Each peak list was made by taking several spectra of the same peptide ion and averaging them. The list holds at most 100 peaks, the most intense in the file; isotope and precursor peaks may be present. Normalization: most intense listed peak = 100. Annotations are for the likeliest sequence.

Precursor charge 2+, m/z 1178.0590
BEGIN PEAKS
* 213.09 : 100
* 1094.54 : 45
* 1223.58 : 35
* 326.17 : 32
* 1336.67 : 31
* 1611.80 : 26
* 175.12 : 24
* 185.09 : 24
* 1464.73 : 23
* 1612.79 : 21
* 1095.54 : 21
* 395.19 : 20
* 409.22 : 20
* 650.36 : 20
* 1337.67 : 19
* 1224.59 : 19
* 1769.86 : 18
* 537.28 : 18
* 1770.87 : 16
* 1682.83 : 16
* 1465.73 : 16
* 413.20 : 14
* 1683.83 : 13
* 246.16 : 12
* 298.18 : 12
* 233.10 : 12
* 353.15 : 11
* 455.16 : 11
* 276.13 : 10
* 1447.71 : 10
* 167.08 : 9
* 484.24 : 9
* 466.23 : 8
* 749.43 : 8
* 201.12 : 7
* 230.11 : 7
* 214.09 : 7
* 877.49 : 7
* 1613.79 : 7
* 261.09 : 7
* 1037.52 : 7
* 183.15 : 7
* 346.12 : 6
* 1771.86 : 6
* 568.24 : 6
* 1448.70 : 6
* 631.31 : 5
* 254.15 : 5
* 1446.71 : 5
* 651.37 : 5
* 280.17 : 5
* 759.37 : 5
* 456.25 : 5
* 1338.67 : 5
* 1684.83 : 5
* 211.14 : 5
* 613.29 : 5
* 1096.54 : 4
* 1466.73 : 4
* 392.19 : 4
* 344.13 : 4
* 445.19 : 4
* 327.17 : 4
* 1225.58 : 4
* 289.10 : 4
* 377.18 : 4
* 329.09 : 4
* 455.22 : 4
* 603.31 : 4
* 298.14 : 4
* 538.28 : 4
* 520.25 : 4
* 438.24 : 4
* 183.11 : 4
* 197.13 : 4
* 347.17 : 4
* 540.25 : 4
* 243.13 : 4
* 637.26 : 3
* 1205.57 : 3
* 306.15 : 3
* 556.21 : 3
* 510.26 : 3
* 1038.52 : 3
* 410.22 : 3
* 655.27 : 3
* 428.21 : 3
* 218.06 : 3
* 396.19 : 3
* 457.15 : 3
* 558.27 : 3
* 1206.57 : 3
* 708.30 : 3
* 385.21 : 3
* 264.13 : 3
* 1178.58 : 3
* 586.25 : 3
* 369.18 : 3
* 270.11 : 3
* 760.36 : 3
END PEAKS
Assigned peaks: {"175.12": "y1", "183.11": "LS-H2O internal", "185.09": "PD-CO internal", "201.12": "LS internal", "213.09": "PD internal", "214.09": "PD internal+i", "218.06": "GC(+57.02) internal", "233.10": "a2", "243.13": "LE internal", "246.16": "y2", "261.09": "b2", "276.13": "FQ internal", "289.10": "C(+57.02)Q internal", "306.15": "SAF internal", "326.17": "PDL internal", "327.17": "PDL internal+i", "344.13": "MPD internal", "346.12": "GC(+57.02)Q internal", "347.17": "AFQ internal", "392.19": "y3-NH3", "409.22": "y3", "410.22": "y3+i", "413.20": "PDLS internal", "428.21": "QLEG internal", "445.19": "GC(+57.02)QV internal", "455.16": "b4-H2O", "484.24": "PDLSA internal", "520.25": "y4-NH3", "537.28": "y4", "538.28": "y4+i", "568.24": "b5-H2O", "586.25": "b5", "631.31": "PDLSAF internal", "650.36": "y5", "651.37": "y5+i", "655.27": "b6-H2O", "749.43": "y6", "877.49": "y7", "1037.52": "y8", "1038.52": "y8+i", "1094.54": "y9", "1095.54": "y9+i", "1096.54": "y9+2i", "1205.57": "y10-H2O", "1206.57": "y10-H2O+i", "1223.58": "y10", "1224.59": "y10+i", "1225.58": "y10+2i", "1336.67": "y11", "1337.67": "y11+i", "1338.67": "y11+2i", "1446.71": "y12-H2O", "1447.71": "y12-NH3", "1448.70": "y12-NH3+i", "1464.73": "y12", "1465.73": "y12+i", "1466.73": "y12+2i", "1611.80": "y13", "1612.79": "y13+i", "1613.79": "y13+2i", "1682.83": "y14", "1683.83": "y14+i", "1684.83": "y14+2i", "1769.86": "y15", "1770.87": "y15+i", "1771.86": "y15+2i"}
Top hit: EMPDLSAFQLEGC(+57.02)QVLQYAR - 99%

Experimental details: Sample from Escherichia coli. Fragmentation was carried out by HCD.